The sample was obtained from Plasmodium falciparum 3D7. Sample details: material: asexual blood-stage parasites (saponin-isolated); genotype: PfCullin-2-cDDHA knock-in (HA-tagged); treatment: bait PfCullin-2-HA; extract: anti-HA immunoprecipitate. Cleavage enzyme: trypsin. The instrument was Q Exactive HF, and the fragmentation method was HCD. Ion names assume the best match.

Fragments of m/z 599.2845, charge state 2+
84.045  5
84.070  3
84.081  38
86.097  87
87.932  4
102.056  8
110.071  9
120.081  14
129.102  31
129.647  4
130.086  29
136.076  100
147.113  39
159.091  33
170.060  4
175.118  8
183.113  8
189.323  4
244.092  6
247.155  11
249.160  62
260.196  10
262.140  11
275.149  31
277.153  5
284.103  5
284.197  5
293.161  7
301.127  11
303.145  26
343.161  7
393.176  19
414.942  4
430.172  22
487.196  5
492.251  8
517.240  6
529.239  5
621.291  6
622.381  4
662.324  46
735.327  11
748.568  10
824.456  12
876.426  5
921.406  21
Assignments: {"y1": 147.113, "y2": 262.140, "y3": 393.176, "y4": 492.251, "y5": 621.291, "y6": 735.327, "y7": 921.406, "b2": 277.153, "y1-H2O": 129.102, "y1-NH3": 130.086, "a2": 249.160, "int. NE": 244.092, "int. WN": 301.127, "int. NEV": 343.161, "int. WNE": 430.172, "int. WNEV": 529.239, "immonium E-H2O": 84.045, "immonium K-NH3": 84.081, "immonium L/I": 86.097, "immonium E": 102.056, "immonium Y": 136.076, "immonium W": 159.091}
Putative peptide: YIWNEVMDK
Probability correct: 0.99
Lower-ranked matches: none
Mods: none
Chemical formula: C55H80N12O16S
Calculated monoisotopic mass: 1196.5536 Da
Error: +0.7 ppm
Protein's organism: Plasmodium falciparum
Precursor neutral mass: 1196.554 Da
Order taken from the database: Y1-I2